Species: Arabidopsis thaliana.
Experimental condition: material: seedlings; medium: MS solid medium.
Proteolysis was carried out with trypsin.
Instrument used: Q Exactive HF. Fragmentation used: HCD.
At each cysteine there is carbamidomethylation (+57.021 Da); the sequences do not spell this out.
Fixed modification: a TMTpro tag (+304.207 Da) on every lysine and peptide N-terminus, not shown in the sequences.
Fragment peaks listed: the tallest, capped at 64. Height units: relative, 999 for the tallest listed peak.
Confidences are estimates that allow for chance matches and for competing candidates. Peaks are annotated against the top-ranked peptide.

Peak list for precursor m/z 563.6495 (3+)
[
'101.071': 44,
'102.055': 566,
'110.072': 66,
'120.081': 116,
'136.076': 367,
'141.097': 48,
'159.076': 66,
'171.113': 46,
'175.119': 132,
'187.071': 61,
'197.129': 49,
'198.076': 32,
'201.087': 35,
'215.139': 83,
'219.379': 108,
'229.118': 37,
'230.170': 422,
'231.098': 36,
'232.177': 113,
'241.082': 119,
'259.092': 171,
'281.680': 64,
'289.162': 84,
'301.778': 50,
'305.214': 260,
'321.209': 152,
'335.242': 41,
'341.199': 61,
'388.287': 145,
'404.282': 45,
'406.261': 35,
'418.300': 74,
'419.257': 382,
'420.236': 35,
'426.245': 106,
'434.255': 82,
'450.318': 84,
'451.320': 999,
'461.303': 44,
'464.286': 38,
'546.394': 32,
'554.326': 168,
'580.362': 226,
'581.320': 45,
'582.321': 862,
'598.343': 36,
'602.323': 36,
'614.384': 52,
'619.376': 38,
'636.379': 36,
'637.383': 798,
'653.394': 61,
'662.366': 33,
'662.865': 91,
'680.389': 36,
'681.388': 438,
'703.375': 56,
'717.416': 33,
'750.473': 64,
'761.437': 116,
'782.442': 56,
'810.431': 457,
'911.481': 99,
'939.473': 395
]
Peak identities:
y1 451.320
y2 580.362
y3 637.383
y4 750.473
b1 419.257
b2 582.321
b3 681.388
b4 810.431
b5 939.473
y2-18(2+) 281.680
y3-18 619.376
a2 554.326
a3 653.394
a5 911.481
int(GE-28) 159.076
int(IG) 171.113
int(GE) 187.071
int(VE) 229.118
int(EE-28) 231.098
int(EE-18) 241.082
int(EE) 259.092
Imm-E 102.055
Imm-Y 136.076
whole tag 305.214
Assignment: NYVEEIGEK, 99%
Mods: only the fixed ones | Monoisotopic mass: 1687.9278 Da | Precursor error: -0.7 ppm | Cleavages seen: 8 of 8 | Measured neutral mass: 1687.927 Da